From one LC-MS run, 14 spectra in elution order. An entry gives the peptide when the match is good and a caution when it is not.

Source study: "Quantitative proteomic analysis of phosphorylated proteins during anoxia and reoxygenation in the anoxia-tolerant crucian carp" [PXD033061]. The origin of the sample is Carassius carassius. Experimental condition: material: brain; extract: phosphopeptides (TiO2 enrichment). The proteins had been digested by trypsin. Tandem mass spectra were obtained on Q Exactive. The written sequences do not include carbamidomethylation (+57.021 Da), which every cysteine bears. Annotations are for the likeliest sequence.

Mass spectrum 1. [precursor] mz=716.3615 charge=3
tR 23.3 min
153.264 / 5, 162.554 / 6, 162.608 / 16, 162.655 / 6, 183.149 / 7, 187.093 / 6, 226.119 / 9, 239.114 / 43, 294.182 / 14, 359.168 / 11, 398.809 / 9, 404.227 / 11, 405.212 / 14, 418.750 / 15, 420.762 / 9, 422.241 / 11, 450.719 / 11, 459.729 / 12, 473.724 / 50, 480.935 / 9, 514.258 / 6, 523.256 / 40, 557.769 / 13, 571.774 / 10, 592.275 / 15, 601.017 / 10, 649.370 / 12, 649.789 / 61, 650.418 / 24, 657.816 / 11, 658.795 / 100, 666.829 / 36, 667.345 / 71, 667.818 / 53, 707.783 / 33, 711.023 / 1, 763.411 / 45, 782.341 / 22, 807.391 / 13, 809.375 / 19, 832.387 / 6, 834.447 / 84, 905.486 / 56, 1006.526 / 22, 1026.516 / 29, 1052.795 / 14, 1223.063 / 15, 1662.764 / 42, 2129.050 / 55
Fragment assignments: 294.182 (y2 +FK), 422.241 (y3 +Q), 649.370 (y5 +NI), 763.411 (y6 +N), 834.447 (y7 +A), 905.486 (y8 +A), 1006.526 (y9 +T), 1662.764 (y16), 1026.516 (b10), 404.227 (y3-H2O), 405.212 (y3-NH3)
Candidates, best first:
  KVEKPQGSGDDTAANNIQFK	90%
PTMs: none
Precursor error: -1.3 ppm

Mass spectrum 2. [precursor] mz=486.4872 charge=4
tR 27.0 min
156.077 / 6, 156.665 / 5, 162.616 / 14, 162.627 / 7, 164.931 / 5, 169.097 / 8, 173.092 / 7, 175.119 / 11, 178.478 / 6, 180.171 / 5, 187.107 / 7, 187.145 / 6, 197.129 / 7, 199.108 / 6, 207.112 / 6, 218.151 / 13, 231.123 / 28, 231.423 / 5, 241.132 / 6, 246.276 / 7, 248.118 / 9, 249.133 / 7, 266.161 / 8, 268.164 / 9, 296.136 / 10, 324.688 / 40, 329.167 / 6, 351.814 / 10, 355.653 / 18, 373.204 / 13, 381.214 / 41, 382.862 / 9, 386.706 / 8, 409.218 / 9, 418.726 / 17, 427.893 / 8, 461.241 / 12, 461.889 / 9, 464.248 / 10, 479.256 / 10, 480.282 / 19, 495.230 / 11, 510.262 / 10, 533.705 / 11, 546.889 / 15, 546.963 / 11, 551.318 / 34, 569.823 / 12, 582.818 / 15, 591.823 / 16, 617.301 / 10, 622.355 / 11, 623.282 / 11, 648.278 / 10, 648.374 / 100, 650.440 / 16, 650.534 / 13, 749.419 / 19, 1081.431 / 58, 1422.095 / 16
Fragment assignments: 218.151 (y2 +AK), 381.214 (y3 +Y), 480.282 (y4 +V), 551.318 (y5 +A), 648.374 (y6 +P), 324.688 (y6(2+)), 749.419 (y7 +T), 266.161 (b2 +KH), 495.230 (b4 +NN(+0.98)), 248.118 (b4(2+)), 1081.431 (b9), 648.278 (b11(2+) +LT), 249.133 (b2-NH3), 169.097 (internal-PA), 199.108 (internal-TP), 268.164 (internal-PAV), 296.136 (internal-ASH), 409.218 (internal-ASHL)
Candidates, best first:
  KHNN(+0.98)CMASHLTPAVYAK	65%
  KHN(+0.98)NCMASHLTPAVYAK	35%
The peaks do not settle the modification site.

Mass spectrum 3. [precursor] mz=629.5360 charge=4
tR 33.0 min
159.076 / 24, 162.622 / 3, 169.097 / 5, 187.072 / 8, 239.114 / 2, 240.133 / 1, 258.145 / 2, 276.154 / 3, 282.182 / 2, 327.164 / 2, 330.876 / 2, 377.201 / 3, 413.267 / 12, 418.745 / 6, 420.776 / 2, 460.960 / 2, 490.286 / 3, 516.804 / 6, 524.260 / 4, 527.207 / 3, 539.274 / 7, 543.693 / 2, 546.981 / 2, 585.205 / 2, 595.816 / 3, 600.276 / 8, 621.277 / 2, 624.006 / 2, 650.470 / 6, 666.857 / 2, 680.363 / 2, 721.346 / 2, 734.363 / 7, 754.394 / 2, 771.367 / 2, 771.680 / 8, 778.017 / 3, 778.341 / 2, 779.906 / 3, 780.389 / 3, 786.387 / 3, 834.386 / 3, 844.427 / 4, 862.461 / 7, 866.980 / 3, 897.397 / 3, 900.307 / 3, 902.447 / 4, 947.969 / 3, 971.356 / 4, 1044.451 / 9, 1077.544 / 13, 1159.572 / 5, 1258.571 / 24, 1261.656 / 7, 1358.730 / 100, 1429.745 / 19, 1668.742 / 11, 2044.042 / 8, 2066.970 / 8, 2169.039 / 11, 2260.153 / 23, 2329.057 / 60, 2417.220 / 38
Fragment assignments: 276.154 (y2 +EK), 377.201 (y3 +T), 490.286 (y4 +I), 734.363 (y6 +ED), 862.461 (y7 +K), 1077.544 (y9 +SQ), 539.274 (y9(2+)), 595.816 (y10(2+) +L), 1261.656 (y11 +A), 1358.730 (y12 +P), 1429.745 (y13 +A), 779.906 (y14(2+) +E), 844.427 (y15(2+) +E), 2169.039 (y19), 2329.057 (y20 +C), 187.072 (b2 +DA), 585.205 (b5 +CTH), 543.693 (b9(2+)), 258.145 (y2-H2O), 159.076 (a2), 169.097 (internal-AP), 239.114 (internal-TH), 240.133 (internal-APA), 282.182 (internal-PAL)
Candidates, best first:
  DACTHQN(+0.98)EEAPALSQKEDITEK	85%
  DACTHQ(+0.98)NEEAPALSQKEDITEK	10%
The peaks do not settle the modification site.
PTMs: deamidation on N7
Precursor error: -1.2 ppm

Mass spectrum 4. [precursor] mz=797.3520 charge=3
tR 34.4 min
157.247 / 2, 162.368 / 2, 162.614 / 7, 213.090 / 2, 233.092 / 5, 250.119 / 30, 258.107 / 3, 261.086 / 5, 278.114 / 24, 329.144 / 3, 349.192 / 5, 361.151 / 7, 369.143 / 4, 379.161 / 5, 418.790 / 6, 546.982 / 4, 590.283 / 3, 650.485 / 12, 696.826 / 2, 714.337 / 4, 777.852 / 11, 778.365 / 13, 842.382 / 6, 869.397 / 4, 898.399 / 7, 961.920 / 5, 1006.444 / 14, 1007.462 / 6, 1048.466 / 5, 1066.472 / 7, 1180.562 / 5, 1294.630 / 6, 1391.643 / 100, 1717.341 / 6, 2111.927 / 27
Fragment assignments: 349.192 (y3 +MAK), 714.337 (y6 +NNH), 1066.472 (y9 +SQH), 590.283 (y10(2+) +L), 1391.643 (y12 +PD), 777.852 (y13(2+) +Y), 842.382 (y14(2+) +E), 1006.444 (y17(2+) +AEQ), 278.114 (b2 +NY), 379.161 (b3 +T), 1048.466 (y9-H2O), 961.920 (y16-H2O(2+)), 261.086 (b2-NH3), 361.151 (b3-H2O), 250.119 (a2), 258.107 (internal-EQ), 329.144 (internal-AEQ)
Candidates, best first:
  NYTAEQEYPDLSQHNNHMAK	90%
PTMs: none
Precursor error: -2.2 ppm

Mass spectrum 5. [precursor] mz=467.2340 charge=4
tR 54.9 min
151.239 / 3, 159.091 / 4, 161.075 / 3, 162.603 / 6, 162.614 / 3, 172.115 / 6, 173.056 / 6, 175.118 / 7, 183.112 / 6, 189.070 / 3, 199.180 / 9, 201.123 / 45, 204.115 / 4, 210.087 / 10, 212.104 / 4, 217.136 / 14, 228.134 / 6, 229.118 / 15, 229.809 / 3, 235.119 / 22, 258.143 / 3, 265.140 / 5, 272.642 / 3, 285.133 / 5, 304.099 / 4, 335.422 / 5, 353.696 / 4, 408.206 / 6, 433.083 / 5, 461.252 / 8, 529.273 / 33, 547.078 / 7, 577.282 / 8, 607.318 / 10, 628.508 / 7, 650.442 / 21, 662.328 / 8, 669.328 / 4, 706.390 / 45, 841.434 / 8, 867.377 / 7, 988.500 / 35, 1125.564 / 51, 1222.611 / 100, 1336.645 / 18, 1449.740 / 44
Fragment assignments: 461.252 (y3 +WQK), 841.434 (y6 +HKD), 988.500 (y7 +F), 1125.564 (y8 +H), 1222.611 (y9 +P), 408.206 (y9(3+)), 1336.645 (y10 +N), 1449.740 (y11 +L), 173.056 (b2 +N(+0.98)G), 304.099 (b3 +M), 258.143 (y2-NH3), 161.075 (internal-GM-CO), 189.070 (internal-GM), 212.104 (internal-NP), 228.134 (internal-LN), 235.119 (internal-PH), 285.133 (internal-HF), 159.091 (immonium W)
Candidates, best first:
  N(+0.98)GMILNPHFHKDWQK	85%
  none of these	15%
PTMs: deamidation on N1
Precursor error: +1.4 ppm

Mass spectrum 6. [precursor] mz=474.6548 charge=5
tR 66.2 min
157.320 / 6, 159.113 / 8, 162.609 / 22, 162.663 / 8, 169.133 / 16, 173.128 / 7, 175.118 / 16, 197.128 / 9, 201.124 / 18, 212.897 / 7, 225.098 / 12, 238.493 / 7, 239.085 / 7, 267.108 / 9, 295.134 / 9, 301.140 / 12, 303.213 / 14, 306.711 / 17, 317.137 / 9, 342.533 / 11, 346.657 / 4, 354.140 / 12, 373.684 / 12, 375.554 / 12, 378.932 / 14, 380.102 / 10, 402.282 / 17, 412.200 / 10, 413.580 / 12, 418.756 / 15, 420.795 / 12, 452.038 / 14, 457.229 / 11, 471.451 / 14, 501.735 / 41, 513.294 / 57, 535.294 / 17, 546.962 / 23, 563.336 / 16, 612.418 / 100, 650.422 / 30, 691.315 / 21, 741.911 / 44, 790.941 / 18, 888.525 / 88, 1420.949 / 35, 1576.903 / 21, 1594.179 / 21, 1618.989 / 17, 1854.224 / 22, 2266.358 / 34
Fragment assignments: 175.118 (y1 +R), 303.213 (y2 +K), 402.282 (y3 +V), 612.418 (y5 +PL), 306.711 (y5(2+)), 888.525 (y7 +FE), 513.294 (y8(2+) +H), 342.533 (y8(3+)), 375.554 (y9(3+) +V), 790.941 (y13(2+)), 201.124 (b2 +IS), 691.315 (b6), 501.735 (b9(2+) +PVD), 173.128 (a2), 169.133 (internal-PV-CO), 197.128 (internal-PV), 225.098 (internal-SH), 267.108 (internal-HE), 354.140 (internal-SHE), 457.229 (internal-VDLE)
Candidates, best first:
  ISHEHSPVDLEVHFEPLVKR as its M+1 isotope	99%
PTMs: none

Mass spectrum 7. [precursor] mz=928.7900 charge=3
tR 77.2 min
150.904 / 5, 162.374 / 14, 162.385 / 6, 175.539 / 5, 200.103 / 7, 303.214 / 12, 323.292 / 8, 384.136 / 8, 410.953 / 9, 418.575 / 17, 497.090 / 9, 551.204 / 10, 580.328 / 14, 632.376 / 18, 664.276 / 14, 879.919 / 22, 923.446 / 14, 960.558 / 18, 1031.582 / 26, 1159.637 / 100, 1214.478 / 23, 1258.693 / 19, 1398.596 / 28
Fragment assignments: 303.214 (y2 +KR), 632.376 (y5 +TVE), 960.558 (y8 +SQI), 1031.582 (y9 +A), 1159.637 (y10 +Q), 580.328 (y10(2+)), 1258.693 (y11 +V), 551.204 (b9(2+)), 1214.478 (b10 +L), 664.276 (b11(2+) +L), 1398.596 (b12 +A), 200.103 (internal-AQ)
Candidates, best first:
  NNHQEEM(+15.99)SDLLAQVQASQITVEKR	40%
  none of these	60%

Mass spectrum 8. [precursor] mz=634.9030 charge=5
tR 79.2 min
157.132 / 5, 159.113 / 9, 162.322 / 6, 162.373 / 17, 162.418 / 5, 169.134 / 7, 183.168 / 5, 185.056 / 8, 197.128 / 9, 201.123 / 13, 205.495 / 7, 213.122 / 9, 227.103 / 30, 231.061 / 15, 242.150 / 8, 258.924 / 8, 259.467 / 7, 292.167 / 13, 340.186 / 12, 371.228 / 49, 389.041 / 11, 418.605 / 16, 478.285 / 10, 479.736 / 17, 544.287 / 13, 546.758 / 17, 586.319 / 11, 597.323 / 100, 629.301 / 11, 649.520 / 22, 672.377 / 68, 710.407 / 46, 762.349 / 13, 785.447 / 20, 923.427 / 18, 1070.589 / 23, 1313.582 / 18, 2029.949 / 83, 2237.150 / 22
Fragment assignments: 672.377 (y5), 785.447 (y6 +I), 478.285 (y8(2+) +GL), 1070.589 (y9 +N(+0.98)), 586.319 (y10(2+) +T), 371.228 (b3 +KIE), 597.323 (b5 +PE), 710.407 (b6 +L), 201.123 (internal-IS), 227.103 (internal-EP), 231.061 (internal-DD), 242.150 (internal-LQ), 292.167 (internal-YK), 340.186 (internal-IEP)
Candidates, best first:
  KIEPELQDDASVCSHDSSTN(+0.98)GLISFYKK as its M+1 isotope	90%
PTMs: deamidation on N20

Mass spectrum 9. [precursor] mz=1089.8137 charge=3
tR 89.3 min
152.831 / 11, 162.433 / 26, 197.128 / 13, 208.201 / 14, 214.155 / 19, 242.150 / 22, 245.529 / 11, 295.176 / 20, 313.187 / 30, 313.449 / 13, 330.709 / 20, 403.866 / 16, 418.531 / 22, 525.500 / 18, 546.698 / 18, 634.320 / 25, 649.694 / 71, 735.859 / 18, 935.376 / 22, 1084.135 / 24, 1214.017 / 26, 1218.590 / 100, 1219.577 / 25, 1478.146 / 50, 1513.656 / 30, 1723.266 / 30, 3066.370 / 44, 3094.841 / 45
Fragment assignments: 634.320 (y5), 1218.590 (y11), 935.376 (y16(2+)), 1478.146 (y26(2+)), 1513.656 (y27(2+) +A), 242.150 (b2 +QL), 313.187 (b3 +A), 295.176 (b3-H2O), 214.155 (a2), 1084.135 (parent-NH3(3+))
Candidates, best first:
  QLAPGMVQQMQSVCTDCN(+0.98)GEGEVISEKDR	55%
  none of these	45%

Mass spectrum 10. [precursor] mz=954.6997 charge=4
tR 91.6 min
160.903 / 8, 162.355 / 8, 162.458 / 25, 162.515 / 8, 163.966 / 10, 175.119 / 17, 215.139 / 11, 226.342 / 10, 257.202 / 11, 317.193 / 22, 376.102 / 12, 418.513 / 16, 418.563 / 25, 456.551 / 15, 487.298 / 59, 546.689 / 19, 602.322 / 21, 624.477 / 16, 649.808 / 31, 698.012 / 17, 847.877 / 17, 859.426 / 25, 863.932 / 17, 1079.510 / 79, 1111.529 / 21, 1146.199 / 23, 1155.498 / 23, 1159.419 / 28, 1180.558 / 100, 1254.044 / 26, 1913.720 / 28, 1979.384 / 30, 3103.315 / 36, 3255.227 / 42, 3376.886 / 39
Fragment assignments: 175.119 (y1 +R), 317.193 (y3 +AA), 487.298 (y5 +AV), 602.322 (y6 +N(+0.98)), 859.426 (y8 +EQ), 1079.510 (y10 +GY), 1180.558 (y11 +T), 215.139 (internal-IT)
Candidates, best first:
  NEHEVNIQFPEKNDENQDQITITGYEQN(+0.98)AVAAR	90%
PTMs: deamidation on N28
Precursor error: +0.7 ppm

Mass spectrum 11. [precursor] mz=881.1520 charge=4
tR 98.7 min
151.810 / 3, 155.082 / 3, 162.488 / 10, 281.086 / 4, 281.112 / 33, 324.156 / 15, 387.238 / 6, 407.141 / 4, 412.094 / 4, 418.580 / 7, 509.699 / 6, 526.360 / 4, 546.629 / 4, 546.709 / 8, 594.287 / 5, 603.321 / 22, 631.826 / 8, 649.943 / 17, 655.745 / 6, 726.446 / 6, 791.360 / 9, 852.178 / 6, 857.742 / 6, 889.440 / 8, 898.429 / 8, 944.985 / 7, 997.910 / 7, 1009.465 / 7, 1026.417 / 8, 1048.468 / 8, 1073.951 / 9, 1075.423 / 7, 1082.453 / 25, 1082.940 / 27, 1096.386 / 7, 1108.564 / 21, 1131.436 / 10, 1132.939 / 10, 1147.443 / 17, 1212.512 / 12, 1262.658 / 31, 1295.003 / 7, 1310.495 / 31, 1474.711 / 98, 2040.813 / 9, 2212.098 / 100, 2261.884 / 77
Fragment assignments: 898.429 (y7), 1108.564 (y9 +PL), 603.321 (y10(2+) +P), 1262.658 (y11 +G), 631.826 (y11(2+)), 1474.711 (y13 +PD), 944.985 (y17(2+)), 2212.098 (y20 +PPE), 594.287 (b5), 509.699 (b8(2+) +S(+79.97)QE), 1147.443 (b9 +E), 1310.495 (b10 +Y), 655.745 (b10(2+)), 791.360 (b7-H3PO4), 1212.512 (b10-H3PO4), 155.082 (internal-PG), 324.156 (internal-PPE)
Candidates, best first:
  RGGWHS(+79.97)QEEYPPEPGFLPDGPPLSEHELQR	90%
PTMs: phosphorylation on S6
Precursor error: -1.4 ppm

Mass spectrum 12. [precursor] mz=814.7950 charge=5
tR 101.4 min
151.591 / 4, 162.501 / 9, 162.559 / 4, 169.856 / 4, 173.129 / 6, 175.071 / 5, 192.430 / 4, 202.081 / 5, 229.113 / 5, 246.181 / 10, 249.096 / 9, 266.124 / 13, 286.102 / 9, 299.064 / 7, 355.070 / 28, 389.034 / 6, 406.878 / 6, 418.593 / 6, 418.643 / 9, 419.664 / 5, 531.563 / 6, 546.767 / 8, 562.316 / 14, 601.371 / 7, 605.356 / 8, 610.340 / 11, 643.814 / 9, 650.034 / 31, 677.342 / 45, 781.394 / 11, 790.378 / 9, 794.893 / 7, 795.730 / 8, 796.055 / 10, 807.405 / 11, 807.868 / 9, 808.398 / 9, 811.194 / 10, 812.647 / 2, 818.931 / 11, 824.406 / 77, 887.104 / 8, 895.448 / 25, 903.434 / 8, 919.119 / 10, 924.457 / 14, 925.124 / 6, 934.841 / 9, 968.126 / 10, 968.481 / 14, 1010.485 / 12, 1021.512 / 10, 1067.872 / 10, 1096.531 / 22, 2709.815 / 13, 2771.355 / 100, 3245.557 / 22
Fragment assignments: 246.181 (y2 +VK), 562.316 (y5 +TSQ), 677.342 (y6 +D), 824.406 (y7 +F), 895.448 (y8 +A), 1096.531 (y10 +SN), 266.124 (b2 +HQ), 807.405 (b7), 808.398 (b14(2+)), 795.730 (b21(3+)), 2771.355 (b25), 924.457 (b25(3+)), 968.126 (b26(3+) +M), 3245.557 (b30), 249.096 (b2-NH3), 790.378 (b7-NH3), 811.194 (parent-NH3(5+)), 202.081 (internal-SN)
Candidates, best first:
  HQLLEADISAHEDRLKDLN(+0.98)GQADSLMASNAFDTSQVK as its M+1 isotope	80%
  HQLLEADISAHEDRLKDLNGQADSLMASN(+0.98)AFDTSQVK as its M+1 isotope	5%
  none of these	15%

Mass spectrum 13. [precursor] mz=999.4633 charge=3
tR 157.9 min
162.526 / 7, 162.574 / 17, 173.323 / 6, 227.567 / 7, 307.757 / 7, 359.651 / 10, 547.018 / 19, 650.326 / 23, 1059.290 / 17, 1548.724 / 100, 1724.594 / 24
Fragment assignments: 1548.724 (b15)
Candidates, best first:
  TVEMDCKASGSAPLTISWYHNEEEIK as its M+1 isotope	45%
  TVEMDCKASGSAPLTISWYHN(+0.98)EEEIK	5%
  none of these	50%
The 1 Da shift has two readings: isotope or deamidation.

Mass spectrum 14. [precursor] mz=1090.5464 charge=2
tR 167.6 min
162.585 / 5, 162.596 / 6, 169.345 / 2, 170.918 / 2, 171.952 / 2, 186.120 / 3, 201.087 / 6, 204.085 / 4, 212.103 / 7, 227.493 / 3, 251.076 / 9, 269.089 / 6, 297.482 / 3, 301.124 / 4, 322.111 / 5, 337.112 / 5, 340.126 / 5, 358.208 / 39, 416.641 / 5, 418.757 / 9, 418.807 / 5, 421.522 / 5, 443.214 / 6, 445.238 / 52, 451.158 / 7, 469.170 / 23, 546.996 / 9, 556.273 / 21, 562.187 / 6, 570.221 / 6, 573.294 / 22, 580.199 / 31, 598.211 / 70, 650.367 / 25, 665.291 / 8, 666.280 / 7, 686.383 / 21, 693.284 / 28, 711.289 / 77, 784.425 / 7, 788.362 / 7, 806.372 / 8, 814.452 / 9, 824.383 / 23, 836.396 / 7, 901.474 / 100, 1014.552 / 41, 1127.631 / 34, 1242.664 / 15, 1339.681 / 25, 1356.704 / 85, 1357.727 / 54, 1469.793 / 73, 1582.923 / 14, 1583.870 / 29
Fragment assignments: 358.208 (y3 +PNK), 445.238 (y4 +S), 573.294 (y5 +Q), 686.383 (y6 +I), 901.474 (y8 +SQ), 1014.552 (y9 +L), 1127.631 (y10 +L), 1242.664 (y11 +D), 1356.704 (y12 +N), 1469.793 (y13 +I), 556.273 (y5-NH3), 1339.681 (y12-NH3), 201.087 (internal-AE), 212.103 (internal-PN), 443.214 (internal-AEEL)
Candidates, best first:
  EHAEELINDLLSQIQSPNK as its M+2 isotope	85%
  none of these	15%
PTMs: none